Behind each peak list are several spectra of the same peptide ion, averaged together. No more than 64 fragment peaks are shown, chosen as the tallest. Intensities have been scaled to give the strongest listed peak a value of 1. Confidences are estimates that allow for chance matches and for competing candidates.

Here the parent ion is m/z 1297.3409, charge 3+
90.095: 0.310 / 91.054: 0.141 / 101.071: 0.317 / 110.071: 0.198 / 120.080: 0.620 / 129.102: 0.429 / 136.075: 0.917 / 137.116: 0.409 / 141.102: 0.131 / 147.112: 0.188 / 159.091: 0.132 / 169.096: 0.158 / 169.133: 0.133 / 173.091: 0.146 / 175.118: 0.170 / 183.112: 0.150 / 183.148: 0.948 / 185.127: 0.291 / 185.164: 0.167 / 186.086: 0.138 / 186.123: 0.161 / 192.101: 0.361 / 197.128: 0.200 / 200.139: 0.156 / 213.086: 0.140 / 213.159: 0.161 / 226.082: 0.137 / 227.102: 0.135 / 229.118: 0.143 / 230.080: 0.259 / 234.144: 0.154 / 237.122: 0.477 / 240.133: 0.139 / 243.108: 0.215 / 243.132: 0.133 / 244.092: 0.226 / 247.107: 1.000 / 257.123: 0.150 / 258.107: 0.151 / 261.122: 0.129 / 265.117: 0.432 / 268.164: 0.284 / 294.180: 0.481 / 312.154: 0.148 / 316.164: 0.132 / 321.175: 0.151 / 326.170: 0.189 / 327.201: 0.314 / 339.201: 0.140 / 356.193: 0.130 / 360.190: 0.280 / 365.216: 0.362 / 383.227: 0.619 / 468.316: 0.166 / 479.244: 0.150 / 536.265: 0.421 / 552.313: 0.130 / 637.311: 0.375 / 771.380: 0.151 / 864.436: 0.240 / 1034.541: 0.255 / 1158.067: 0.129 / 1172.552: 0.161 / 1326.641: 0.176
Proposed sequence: YTLPLTAINQFLTVGGEWRHDKLSDAVNLTGGTSSK
Conf.: very likely, 90%
Next best: none
Modified residues: none
Chemical formula: C173H273N47O55
Matched intensity: 50%
Cleavages seen: 10 of 35
Organism: Escherichia coli
Order taken from the database: Y1-T2, L3-V14, G15-D25, A26-V27, N28-L29, G32-T33
Fragment ions: [(101.071, "immonium Q"), (110.071, "immonium H"), (120.080, "immonium F"), (129.102, "y1-H2O"), (136.075, "immonium Y"), (147.112, "y1"), (159.091, "immonium W"), (226.082, "internal GGE-H2O"), (234.144, "y2"), (237.122, "a2"), (244.092, "internal GGE"), (247.107, "b2-H2O"), (265.117, "b2"), (321.175, "y3"), (327.201, "internal VNL"), (356.193, "internal INQ"), (360.190, "b3-H2O"), (383.227, "internal PLTA"), (479.244, "y5"), (536.265, "y6"), (637.311, "y7"), (864.436, "y9"), (1034.541, "y11"), (1158.067, "y22²⁺")]

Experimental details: This one is from Escherichia coli. The spectra were recorded with HCD fragmentation.